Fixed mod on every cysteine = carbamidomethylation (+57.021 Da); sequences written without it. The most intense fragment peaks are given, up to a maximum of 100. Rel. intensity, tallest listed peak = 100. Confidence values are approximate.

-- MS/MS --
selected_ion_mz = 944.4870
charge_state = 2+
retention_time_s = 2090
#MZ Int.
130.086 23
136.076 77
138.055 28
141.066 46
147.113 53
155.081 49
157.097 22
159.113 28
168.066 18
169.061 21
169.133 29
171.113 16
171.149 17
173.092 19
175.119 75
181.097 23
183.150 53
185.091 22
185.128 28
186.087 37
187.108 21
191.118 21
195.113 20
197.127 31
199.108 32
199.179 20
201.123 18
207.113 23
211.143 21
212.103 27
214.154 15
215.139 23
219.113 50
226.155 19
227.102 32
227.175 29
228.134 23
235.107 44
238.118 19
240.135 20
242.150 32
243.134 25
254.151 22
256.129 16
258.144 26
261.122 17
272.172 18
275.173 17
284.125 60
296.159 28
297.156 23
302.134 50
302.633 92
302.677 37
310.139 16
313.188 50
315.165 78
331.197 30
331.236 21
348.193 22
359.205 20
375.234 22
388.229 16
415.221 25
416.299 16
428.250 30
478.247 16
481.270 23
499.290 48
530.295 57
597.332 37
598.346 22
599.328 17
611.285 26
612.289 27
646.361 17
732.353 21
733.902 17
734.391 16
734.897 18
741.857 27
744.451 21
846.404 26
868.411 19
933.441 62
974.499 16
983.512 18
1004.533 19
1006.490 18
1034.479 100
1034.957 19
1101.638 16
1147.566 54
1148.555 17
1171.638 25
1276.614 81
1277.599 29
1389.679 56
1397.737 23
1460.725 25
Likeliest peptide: SVQLAIEITSNSQEAAAR (confidence 90%)
PTMs: none
Calculated monoisotopic mass: 1886.9698 Da
Precursor mass error: -5.5 ppm
Intensity explained: 27%
Backbone bonds with an ion: 12 of 17
Fragment ions: [(1034.479, "y10"), (1276.614, "y12"), (315.165, "b3"), (175.119, "y1"), (933.441, "y9"), (1389.679, "y13"), (1147.566, "y11"), (313.188, "internal QLA"), (499.290, "b5"), (428.250, "b4"), (159.113, "a2"), (846.404, "y8"), (1460.725, "y14"), (481.270, "b5-H2O"), (297.156, "b3-H2O"), (732.353, "y7"), (187.108, "b2"), (388.229, "y4")]

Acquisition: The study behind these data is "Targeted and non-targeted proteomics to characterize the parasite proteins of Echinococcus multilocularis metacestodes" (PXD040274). The sample was prepared from Echinococcus multilocularis. The sample: material: metacestode vesicle tissue; method: nanoLC C18, Q Exactive, data-dependent label-free. The protease used was trypsin. MS/MS fragmentation: HCD.